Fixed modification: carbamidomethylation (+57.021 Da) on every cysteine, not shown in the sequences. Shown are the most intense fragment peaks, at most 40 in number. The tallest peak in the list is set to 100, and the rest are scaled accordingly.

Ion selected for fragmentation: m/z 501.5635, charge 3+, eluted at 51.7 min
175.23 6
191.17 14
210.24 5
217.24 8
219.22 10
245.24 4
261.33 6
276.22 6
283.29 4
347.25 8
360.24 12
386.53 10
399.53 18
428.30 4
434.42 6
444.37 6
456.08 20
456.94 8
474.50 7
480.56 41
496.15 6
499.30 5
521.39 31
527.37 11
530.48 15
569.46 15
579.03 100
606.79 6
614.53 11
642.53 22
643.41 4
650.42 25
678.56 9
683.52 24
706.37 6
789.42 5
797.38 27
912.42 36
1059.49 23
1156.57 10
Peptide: M[Oxidation]AGAPFDFESMKR (confidence 99%)
PTMs: oxidation on M1; Calculated mass: 1501.6694 Da; Precursor mass error: -0.5 ppm; Matched intensity: 64%; Protein's organism: Pogona vitticeps; Stretches of unproven order: M11-K12
Assigned peaks: y9^2 579.03; y7 912.42; y4 521.39; y6 797.38; y5 650.42; y8 1059.49; y6^2 399.53; y8^2 530.48; a2 191.17; y10^2 614.53; y9^3 386.53; b2 219.22; y9 1156.57; y12^2 678.56; b4 347.25; b7 706.37; y3 434.42; y1 175.23; b3 276.22; b5 444.37; y4^2 261.33

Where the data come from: This sample is of Pogona vitticeps origin. The protease used was trypsin. The mass spectrometer was Orbitrap Fusion Lumos. Fragment m/z values are accurate only to about 0.5.